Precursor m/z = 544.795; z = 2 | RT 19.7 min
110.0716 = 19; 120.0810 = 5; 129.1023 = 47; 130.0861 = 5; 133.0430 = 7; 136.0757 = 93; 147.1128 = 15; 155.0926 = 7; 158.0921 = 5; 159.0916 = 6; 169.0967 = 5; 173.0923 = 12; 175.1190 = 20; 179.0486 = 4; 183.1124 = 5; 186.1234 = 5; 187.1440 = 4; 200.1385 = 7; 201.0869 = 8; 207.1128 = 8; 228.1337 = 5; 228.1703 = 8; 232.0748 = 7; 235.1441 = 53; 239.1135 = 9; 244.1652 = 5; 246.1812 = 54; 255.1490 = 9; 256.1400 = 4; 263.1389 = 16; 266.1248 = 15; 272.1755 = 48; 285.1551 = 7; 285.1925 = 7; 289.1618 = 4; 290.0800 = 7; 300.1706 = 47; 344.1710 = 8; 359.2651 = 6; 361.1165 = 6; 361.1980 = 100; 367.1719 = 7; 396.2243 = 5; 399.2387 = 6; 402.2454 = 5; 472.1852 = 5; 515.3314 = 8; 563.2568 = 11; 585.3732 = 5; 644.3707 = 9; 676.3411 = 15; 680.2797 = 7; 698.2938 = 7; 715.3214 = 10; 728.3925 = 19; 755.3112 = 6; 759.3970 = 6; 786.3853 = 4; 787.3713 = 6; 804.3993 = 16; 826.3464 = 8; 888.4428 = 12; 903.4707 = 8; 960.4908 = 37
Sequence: KGVQLSDWR (very strong, 99%)
Chemical formula: C48H77N15O14
Bond coverage: 7 of 8
Protein's organism: Homo sapiens
Residues whose order the peaks leave open: S6-D7
Assigned peaks:
158.0921  y1-NH3
159.0916  immonium W
169.0967  b2-NH3
175.1190  y1
186.1234  b2
285.1551  int GVQ
285.1925  b3
344.1710  y2-NH3
361.1980  y2
396.2243  b4-NH3
563.2568  y4
676.3411  y5
728.3925  b7
786.3853  y6-H2O
787.3713  y6-NH3
804.3993  y6
903.4707  y7
960.4908  y8

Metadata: organism=Homo sapiens. Recorded for this sample: material: sputum. Enzyme used for proteolysis: trypsin. The peptides were measured on Q Exactive HF.